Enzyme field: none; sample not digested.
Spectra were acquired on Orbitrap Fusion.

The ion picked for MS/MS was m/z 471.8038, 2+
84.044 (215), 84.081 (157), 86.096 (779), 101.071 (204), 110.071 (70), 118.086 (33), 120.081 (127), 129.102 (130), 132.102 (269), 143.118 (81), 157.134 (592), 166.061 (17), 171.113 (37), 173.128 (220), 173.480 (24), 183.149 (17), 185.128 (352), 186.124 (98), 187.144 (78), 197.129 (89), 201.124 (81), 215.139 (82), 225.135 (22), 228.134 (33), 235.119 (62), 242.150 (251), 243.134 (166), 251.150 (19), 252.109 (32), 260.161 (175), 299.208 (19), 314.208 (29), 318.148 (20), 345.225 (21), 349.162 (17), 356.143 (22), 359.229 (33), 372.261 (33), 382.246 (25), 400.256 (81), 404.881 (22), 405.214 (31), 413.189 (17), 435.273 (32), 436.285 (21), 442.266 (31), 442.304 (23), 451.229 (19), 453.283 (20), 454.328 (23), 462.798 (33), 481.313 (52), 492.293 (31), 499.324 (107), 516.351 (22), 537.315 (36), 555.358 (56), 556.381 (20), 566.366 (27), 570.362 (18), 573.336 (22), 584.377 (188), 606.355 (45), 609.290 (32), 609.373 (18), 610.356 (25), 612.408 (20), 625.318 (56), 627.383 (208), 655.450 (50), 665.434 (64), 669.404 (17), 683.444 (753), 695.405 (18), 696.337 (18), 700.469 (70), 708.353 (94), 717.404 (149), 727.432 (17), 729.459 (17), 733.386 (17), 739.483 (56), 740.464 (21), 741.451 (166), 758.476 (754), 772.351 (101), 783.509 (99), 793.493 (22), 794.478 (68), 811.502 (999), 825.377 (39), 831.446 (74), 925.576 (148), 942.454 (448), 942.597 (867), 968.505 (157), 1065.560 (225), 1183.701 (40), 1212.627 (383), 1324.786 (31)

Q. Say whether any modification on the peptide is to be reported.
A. Negative.

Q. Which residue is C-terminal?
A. Leucine or isoleucine, L/I.

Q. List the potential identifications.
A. ALGKTLVQL (0.98)

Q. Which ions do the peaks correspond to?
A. 132.102 y1 +L, 260.161 y2 +Q, 359.229 y3 +V, 758.476 y7, 436.285 y8(2+) +L, 185.128 b2 +AL, 242.150 b3 +G, 584.377 b6 +KTL, 683.444 b7 +V, 811.502 b8 +Q, 243.134 y2-17, 740.464 y7-18, 741.451 y7-17, 453.283 b5-18, 566.366 b6-18, 665.434 b7-18, 793.493 b8-18, 794.478 b8-17, 157.134 a2, 556.381 a6, 655.450 a7, 783.509 a8, 462.798 precursor-18(2+), 942.597 precursor, 143.118 internal LG-28, 171.113 internal LG, 186.124 internal GK, 187.144 internal TL-28, 197.129 internal TL-18, 215.139 internal TL, 228.134 internal VQ, 299.208 internal LGK, 314.208 internal TLV, 400.256 internal LGKT, 442.266 internal TLVQ, 442.304 internal KTLV, 84.044 imm. Q-17, 84.081 imm. K-17, 86.096 imm. L/I, 101.071 imm. Q
Likely also present: SLFPHNPQFIGR, 3+, precursor 471.59. Ions: 201.124 b2, 345.225 y3, 492.293 y4, 717.404 y6, 831.446 y7, 968.505 y8, 1065.560 y9, 1212.627 y10